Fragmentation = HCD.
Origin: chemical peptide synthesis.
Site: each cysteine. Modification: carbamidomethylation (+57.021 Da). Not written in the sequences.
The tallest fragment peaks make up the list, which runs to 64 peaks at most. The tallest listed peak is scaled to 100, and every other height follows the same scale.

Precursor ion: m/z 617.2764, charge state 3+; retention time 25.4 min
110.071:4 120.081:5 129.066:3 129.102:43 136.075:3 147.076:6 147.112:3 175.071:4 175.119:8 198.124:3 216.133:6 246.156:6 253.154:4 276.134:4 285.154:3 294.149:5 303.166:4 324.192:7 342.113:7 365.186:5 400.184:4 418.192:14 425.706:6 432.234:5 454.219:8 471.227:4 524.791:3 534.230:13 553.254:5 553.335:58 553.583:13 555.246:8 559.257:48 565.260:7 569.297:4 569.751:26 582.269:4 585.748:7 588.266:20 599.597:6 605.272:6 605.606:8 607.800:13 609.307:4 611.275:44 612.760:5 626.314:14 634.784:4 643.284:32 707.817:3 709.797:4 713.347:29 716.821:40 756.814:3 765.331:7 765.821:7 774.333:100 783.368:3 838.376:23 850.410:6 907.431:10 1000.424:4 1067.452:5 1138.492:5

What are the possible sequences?
SSKDFFACGHSGHWAR, 99%

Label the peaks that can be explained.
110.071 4 imm. H
120.081 5 imm. F
129.066 3 none
129.102 43 none
136.075 3 none
147.076 6 a2
147.112 3 none
175.071 4 b2
175.119 8 y1
198.124 3 int. SK-H2O
216.133 6 int. SK
246.156 6 y2
253.154 4 none
276.134 4 none
285.154 3 y4++
294.149 5 none
303.166 4 b3
324.192 7 none
342.113 7 none
365.186 5 none
400.184 4 b4-H2O
418.192 14 b4
425.706 6 y7++
432.234 5 y3
454.219 8 y8++
471.227 4 none
524.791 3 none
534.230 13 y9++
553.254 5 none
553.335 58 none
553.583 13 none
555.246 8 none
559.257 48 y14+++
565.260 7 b5
569.297 4 y4
569.751 26 y10++
582.269 4 none
585.748 7 none
588.266 20 y15+++
599.597 6 none
605.272 6 none
605.606 8 none
607.800 13 none
609.307 4 none
611.275 44 prec-H2O+++
612.760 5 b11++
626.314 14 y5
634.784 4 none
643.284 32 y11++
707.817 3 y12-H2O++
709.797 4 b13++
713.347 29 y6
716.821 40 y12++
756.814 3 none
765.331 7 y13-H2O++
765.821 7 y13-NH3++
774.333 100 y13++
783.368 3 b7
838.376 23 y14++
850.410 6 y7
907.431 10 y8
1000.424 4 b9
1067.452 5 y9
1138.492 5 y10